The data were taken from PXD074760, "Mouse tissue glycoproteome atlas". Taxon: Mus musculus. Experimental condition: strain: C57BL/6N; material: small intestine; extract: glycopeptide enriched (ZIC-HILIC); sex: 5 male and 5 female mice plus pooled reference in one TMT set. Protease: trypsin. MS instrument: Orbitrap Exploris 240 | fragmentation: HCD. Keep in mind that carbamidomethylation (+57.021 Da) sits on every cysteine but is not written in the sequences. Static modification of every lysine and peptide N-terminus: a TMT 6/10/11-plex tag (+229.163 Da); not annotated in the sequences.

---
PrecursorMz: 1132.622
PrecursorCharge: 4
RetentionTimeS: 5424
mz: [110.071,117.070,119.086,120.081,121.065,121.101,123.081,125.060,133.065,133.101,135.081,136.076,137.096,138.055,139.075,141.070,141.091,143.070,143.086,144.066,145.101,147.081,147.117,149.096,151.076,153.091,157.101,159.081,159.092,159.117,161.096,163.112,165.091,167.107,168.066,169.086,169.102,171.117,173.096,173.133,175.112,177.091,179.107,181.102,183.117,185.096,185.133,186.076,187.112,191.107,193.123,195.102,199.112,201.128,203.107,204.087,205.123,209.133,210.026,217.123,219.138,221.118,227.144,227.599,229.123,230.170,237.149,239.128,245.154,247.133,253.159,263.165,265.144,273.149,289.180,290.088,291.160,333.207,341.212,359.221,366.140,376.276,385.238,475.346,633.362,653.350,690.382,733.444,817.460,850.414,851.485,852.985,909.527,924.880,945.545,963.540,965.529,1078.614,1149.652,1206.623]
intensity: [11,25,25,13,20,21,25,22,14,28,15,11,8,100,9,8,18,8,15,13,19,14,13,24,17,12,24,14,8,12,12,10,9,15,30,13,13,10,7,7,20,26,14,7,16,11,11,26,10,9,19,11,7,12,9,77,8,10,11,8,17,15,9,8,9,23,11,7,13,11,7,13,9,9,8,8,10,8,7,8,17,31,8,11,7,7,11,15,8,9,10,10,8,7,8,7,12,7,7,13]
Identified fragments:
y1 +K: 376.276
y3 +PC: 633.362
y4 +G: 690.382
y5 +C: 850.414
b10(2+): 817.460
b11(2+) +A: 852.985
b12(2+) +L: 909.527
b20(3+): 924.880
Imm-F: 120.081
Imm-W: 159.092
tag ion: 230.170
Top hit: LIESKEAFQEALAAAGDKLVVVDFSATWCGPCK
Est. probability: 90%
Runners-up: nothing close
PTMs: only the fixed ones | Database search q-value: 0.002 | Protein: Thioredoxin (Txn, P10639) | Protein positions: 4-36 | Taxon: Mus musculus | Precursor neutral mass: 4526.459 Da | Residues the ladder does not order: L1-E10, A13-V20, V21-W28, P31-C32